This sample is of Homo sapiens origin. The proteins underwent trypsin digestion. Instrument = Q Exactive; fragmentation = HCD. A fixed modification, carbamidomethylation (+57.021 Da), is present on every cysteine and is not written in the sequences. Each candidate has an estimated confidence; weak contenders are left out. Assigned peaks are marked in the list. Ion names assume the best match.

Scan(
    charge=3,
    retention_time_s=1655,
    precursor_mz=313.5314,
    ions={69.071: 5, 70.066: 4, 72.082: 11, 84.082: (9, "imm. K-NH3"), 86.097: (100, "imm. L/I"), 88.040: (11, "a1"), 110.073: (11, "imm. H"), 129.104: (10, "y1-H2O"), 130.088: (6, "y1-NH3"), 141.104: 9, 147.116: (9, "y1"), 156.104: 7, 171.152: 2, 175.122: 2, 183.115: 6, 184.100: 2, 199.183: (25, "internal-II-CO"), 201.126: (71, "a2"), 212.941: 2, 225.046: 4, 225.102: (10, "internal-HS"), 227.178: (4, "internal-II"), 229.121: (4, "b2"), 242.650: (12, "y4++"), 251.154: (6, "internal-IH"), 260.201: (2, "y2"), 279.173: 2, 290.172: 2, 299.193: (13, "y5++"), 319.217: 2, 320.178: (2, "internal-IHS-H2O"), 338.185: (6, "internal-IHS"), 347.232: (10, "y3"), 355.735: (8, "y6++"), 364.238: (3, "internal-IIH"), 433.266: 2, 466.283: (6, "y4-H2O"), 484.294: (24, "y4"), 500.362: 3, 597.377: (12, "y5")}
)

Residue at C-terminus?
Lysine [K].

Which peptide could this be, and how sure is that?
1) DIIIHSLK, probability 99%

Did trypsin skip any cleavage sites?
None.

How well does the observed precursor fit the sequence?
Calc. m/z 313.5272, error +13.5 ppm.